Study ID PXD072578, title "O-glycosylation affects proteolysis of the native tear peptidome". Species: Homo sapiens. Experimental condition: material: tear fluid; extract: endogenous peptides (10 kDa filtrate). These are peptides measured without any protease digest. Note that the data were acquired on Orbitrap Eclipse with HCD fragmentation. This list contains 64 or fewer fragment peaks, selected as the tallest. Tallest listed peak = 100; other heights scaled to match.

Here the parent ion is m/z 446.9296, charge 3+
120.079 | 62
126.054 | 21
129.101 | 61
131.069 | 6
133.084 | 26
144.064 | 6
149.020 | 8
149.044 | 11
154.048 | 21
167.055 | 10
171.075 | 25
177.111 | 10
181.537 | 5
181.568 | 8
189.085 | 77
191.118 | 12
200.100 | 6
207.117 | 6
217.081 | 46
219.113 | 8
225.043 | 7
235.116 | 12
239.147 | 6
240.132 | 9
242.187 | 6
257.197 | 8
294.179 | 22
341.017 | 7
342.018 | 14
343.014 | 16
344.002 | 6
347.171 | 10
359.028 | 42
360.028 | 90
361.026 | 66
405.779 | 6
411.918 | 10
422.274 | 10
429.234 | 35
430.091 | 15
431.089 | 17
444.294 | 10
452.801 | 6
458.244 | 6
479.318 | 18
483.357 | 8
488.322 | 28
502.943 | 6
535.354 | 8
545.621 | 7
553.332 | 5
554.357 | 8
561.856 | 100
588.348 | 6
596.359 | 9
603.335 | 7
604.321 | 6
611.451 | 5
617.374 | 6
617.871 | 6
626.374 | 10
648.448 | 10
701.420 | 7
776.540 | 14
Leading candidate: SEFAQKLLKKF, probability 99%
Formula: C64H103N15O16
Theoretical neutral mass: 1337.7707 Da
Precursor mass error: -2.8 ppm
Bond coverage: 9 of 10
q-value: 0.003
Protein match: Extracellular glycoprotein lacritin (LACRT, Q9GZZ8)
Location: 121-131
Neutral mass: 1337.767 Da
Stretches of unproven order: K10-F11
Matched peaks:
F immonium: 120.079
a2: 189.085
b2: 217.081
y2: 294.179
internal FAQ: 347.171
y3: 422.274
y7-NH3^2+: 444.294
y7^2+: 452.801
y8^2+: 488.322
y4: 535.354
y9-NH3^2+: 553.332
y9^2+: 561.856
y10-H2O^2+: 617.374
y10-NH3^2+: 617.871
y10^2+: 626.374
y5: 648.448
y6: 776.540